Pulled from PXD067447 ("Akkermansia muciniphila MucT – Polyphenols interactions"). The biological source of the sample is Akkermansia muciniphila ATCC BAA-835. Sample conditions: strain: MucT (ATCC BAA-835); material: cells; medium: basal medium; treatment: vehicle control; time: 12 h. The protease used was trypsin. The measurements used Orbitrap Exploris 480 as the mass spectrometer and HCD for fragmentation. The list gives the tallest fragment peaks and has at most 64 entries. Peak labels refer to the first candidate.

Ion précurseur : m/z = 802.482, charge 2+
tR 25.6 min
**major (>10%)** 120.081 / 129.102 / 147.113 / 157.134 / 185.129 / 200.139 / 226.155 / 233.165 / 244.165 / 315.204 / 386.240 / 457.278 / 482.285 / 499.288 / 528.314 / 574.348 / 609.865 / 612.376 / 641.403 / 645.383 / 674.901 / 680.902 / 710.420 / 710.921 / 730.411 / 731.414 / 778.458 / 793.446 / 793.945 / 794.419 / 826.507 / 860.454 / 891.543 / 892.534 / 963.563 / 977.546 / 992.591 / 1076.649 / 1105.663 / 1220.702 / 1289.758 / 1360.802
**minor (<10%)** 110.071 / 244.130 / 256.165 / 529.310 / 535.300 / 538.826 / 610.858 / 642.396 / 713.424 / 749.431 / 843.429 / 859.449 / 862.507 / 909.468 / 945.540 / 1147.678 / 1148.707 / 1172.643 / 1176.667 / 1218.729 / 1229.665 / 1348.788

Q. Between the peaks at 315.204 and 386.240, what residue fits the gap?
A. With a residue mass of 71.037, alanine (A) matches the gap of 71.036.

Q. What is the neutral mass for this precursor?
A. 1602.949 Da, found by subtracting 1.00728 from the m/z and multiplying the difference by 2.

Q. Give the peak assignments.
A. 147.11 y1 +K; 244.17 y2 +P; 315.20 y3 +A; 386.24 y4 +A; 457.28 y5 +A; 528.31 y6 +A; 641.40 y7 +I; 778.46 y8 +H; 891.54 y9 +L; 992.59 y10 +T; 1105.66 y11 +L; 1220.70 y12 +D; 610.86 y12 2+; 1348.79 y13 +K; 674.90 y13 2+; 710.42 y14 2+ +A; 185.13 b2 +AL; 256.17 b3 +A; 499.29 b5 +KD; 612.38 b6 +L; 713.42 b7 +T; 826.51 b8 +L; 963.56 b9 +H; 482.29 b9 2+; 1076.65 b10 +I; 538.83 b10 2+; 1147.68 b11 +A; 574.35 b11 2+; 1218.73 b12 +A; 609.87 b12 2+; 1289.76 b13 +A; 645.38 b13 2+; 1360.80 b14 +A; 680.90 b14 2+; 129.10 y1-H2O; 226.16 y2-H2O; 157.13 a2; 200.14 internal-AK; 244.13 internal-KD; 110.07 imm(H); 710.92 y14 2+ M+1

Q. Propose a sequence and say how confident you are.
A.
#1 ALAKDLTLHIAAAAPK | 99%